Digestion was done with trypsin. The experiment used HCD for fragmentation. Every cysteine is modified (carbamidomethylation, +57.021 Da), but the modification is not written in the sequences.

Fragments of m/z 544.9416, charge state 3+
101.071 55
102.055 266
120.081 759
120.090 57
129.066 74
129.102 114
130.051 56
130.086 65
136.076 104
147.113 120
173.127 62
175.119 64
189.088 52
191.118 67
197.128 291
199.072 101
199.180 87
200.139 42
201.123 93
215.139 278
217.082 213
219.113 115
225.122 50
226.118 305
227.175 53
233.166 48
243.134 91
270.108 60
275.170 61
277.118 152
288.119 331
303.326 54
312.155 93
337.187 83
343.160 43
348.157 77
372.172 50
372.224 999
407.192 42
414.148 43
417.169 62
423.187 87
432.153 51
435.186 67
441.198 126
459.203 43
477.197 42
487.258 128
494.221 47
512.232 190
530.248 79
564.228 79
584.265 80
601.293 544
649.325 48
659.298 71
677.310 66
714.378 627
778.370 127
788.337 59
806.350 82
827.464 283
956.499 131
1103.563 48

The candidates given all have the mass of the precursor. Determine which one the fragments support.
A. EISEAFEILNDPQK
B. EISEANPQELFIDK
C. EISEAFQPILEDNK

Option: A; peptide: EISEAFEILNDPQK. In terms of matched b and y ions, the counts are 14 for A, 5 for B and 7 for C.

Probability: 99%
Fragment ions: {"101.071": "imm(Q)", "102.055": "a1+", "120.081": "imm(F)", "129.102": "y1-H2O+", "130.086": "y1-NH3+", "147.113": "y1+", "173.127": "internal IS-CO", "189.088": "internal SE-CO", "191.118": "internal AF-CO", "199.072": "internal SE-H2O", "199.180": "internal IL-CO", "201.123": "internal IS", "215.139": "a2+", "217.082": "internal SE", "219.113": "internal AF", "225.122": "b2-H2O+", "226.118": "internal PQ", "227.175": "internal IL", "243.134": "b2+", "270.108": "internal SEA-H2O", "275.170": "y2+", "277.118": "internal FE", "288.119": "internal SEA", "312.155": "b3-H2O+", "343.160": "internal LND", "348.157": "internal EAF", "372.224": "y3+", "435.186": "internal SEAF", "441.198": "b4-H2O+", "459.203": "b4+", "477.197": "internal EAFE", "487.258": "y4+", "512.232": "b5-H2O+", "530.248": "b5+", "584.265": "y5-NH3+", "601.293": "y5+", "659.298": "b6-H2O+", "677.310": "b6+", "714.378": "y6+", "788.337": "b7-H2O+", "806.350": "b7+", "827.464": "y7+", "956.499": "y8+", "1103.563": "y9+"}